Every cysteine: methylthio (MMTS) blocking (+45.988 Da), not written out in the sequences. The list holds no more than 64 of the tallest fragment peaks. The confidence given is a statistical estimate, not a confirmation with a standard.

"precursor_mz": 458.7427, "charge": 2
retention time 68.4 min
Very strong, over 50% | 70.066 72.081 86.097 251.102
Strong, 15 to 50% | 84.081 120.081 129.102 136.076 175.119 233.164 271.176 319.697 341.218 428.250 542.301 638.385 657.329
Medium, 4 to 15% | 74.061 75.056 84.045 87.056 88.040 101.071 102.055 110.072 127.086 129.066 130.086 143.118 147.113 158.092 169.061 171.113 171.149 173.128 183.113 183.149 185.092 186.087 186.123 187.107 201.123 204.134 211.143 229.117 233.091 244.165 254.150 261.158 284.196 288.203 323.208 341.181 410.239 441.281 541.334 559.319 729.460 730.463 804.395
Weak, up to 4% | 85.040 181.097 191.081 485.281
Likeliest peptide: DYPLSPPK - confident
Formula: C43H65N9O13 | Calculated mass: 915.4702 Da | Explained intensity: 55% | Protein: Ubiquitin-conjugating enzyme E2 7 (UBC7, Q02159) | Organism: Saccharomyces cerevisiae | Stretches of unproven order: D1-Y2
Fragment assignments: 70.066 imm. P; 84.081 imm. K-NH3; 86.097 imm. L/I; 88.040 a1; 129.102 y1-H2O; 130.086 y1-NH3; 136.076 imm. Y; 147.113 y1; 173.128 internal-LS-CO; 183.113 internal-LS-H2O; 183.149 internal-PL-CO; 185.092 internal-SP; 201.123 internal-LS; 211.143 internal-PL; 244.165 y2; 251.102 a2; 319.697 y6 2+; 323.208 y3-H2O; 341.218 y3; 410.239 y4-H2O; 428.250 y4; 541.334 y5; 638.385 y6

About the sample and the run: Source species: Saccharomyces cerevisiae. Conditions of this sample: material: whole cell lysate, affinity pulldown eluate; medium: YPD; time: mid-exponential phase. For digestion, trypsin was used. Source instrument: Q Exactive.